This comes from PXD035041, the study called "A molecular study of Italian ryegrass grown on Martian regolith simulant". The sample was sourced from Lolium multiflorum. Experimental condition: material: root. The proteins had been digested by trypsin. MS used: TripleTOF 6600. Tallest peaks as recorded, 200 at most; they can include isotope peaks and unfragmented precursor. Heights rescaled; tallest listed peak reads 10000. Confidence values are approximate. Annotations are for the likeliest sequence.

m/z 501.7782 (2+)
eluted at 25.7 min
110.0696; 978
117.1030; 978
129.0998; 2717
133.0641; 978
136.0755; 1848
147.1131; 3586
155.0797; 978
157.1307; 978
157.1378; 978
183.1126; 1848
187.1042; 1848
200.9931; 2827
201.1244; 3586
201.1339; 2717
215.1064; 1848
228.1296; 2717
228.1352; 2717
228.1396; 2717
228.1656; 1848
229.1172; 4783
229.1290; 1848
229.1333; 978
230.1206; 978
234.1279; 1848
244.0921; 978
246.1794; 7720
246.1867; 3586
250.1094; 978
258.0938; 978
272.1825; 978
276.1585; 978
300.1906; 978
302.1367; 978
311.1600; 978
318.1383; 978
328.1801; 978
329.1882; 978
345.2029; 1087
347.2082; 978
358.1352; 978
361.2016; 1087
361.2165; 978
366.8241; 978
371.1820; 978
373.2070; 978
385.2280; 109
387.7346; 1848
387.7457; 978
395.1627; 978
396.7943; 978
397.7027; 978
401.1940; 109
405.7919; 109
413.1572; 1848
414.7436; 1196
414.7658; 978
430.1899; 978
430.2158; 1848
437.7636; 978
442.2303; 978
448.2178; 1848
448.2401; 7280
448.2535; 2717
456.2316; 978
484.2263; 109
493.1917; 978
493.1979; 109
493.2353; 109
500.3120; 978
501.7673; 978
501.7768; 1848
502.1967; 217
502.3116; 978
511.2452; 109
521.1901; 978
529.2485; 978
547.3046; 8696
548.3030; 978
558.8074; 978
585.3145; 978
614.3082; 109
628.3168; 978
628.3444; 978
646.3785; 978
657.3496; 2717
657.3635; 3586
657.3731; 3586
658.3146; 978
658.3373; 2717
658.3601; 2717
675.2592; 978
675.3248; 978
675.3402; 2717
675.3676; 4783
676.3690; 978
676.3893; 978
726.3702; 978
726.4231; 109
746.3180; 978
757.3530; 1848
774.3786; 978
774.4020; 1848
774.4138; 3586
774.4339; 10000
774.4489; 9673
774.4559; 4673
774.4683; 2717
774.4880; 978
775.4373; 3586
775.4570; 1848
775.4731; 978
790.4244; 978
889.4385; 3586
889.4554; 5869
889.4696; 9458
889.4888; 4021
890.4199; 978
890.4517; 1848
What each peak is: 129.0998 is y1-H2O+; 147.1131 is y1+; 201.1244 is a2+; 228.1656 is y2-H2O+; 229.1172 is b2+; 230.1206 is b2+ isotope; 246.1794 is y2+; 300.1906 is a3+; 302.1367 is internal-VSD; 328.1801 is b3+; 329.1882 is y6-H2O++; 361.2016 is y3+; 387.7346 is y7++; 430.1899 is internal-QVSD; 430.2158 is y4-H2O+; 442.2303 is internal-DVQV; 448.2401 is y4+; 456.2316 is b4+; 501.7768 is precursor++; 547.3046 is y5+; 548.3030 is y5+ isotope; 657.3635 is y6-H2O+; 658.3373 is y6-NH3+; 675.3676 is y6+; 676.3690 is y6+ isotope; 757.3530 is b7+; 774.4339 is y7+; 889.4696 is y8+
Peptide call: LDVQVSDVK
Posterior probability: 0.99
Error: +2.5 ppm
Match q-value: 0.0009
From protein: Malate dehydrogenase (QYE76_011482, A0AAD8X5C8)
Residues: 173-181
Species: Lolium multiflorum
Order not fixed by the main ion series: none